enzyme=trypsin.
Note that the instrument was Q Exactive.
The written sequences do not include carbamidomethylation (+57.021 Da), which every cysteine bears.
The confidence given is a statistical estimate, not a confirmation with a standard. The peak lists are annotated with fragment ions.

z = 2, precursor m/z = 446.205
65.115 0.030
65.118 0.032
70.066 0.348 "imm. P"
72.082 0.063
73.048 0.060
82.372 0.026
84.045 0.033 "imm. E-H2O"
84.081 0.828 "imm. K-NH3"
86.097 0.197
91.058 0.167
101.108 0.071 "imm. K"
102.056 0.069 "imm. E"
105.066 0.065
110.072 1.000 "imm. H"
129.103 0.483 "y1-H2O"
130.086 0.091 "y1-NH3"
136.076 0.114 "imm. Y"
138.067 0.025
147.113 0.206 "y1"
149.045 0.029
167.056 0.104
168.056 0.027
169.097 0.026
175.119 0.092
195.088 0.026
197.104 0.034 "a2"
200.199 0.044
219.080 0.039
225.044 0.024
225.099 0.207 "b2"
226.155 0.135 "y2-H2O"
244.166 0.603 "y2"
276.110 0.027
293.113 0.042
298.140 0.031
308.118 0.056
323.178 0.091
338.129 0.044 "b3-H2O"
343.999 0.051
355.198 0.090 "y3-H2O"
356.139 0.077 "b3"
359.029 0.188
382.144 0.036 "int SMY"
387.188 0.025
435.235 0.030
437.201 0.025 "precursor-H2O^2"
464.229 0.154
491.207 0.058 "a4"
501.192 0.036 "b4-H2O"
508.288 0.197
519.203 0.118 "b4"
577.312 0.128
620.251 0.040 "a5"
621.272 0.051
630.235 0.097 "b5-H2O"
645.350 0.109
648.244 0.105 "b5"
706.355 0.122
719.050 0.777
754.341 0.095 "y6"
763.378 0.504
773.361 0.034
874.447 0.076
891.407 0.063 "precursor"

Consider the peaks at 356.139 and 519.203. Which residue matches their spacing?
Taking the difference yields 163.064, in agreement with tyrosine (Y), residue mass 163.063.

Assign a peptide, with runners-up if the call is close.
HSMYEPK
Estimated probability: 99%
Lower-ranked matches: none
Likely also present: KGEIGTMR [z=2] - y1 175.119, y4 464.229, y5 577.312, y6 706.355, y7 763.378